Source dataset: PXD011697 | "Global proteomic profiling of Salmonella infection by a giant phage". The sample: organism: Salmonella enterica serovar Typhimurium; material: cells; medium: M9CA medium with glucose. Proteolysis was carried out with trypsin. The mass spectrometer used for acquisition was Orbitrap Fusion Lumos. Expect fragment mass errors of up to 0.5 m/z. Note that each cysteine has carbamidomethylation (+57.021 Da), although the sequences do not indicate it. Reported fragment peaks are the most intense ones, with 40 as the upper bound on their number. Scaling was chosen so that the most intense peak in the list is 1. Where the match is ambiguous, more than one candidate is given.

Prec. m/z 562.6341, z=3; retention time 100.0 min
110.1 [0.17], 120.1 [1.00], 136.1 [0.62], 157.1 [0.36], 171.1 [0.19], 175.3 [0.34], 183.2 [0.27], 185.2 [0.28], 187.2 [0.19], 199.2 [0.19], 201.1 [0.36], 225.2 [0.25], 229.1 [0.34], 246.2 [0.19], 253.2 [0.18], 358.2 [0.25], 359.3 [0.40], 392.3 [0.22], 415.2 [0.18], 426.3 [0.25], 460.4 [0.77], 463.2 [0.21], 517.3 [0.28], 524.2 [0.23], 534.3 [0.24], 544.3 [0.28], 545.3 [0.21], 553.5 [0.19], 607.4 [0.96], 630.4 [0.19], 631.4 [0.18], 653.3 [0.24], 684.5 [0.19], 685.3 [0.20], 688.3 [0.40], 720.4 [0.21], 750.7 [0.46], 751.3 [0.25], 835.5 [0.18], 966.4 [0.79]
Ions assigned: 175.3: y1+ +R, 246.2: y2+ +A, 359.3: y3+ +L, 460.4: y4+ +T, 607.4: y5+ +F, 720.4: y6+ +I, 835.5: y7+ +D, 171.1: b3++ +(+26)-KGE, 688.3: b6+ +LSF, 966.4: b8+ +YD, 157.1: y1-H2O+, 229.1: y2-NH3+, 524.2: b5-NH3+, 426.3: b7++ or a4+, 120.1: imm. F, 136.1: imm. Y
Sequence: (+26)-KGELSFYDIFTLAR
ID confidence: 80%
Alternative assignments: another sequence or form (confidence 20%)
Measured neutral mass: 1684.880 Da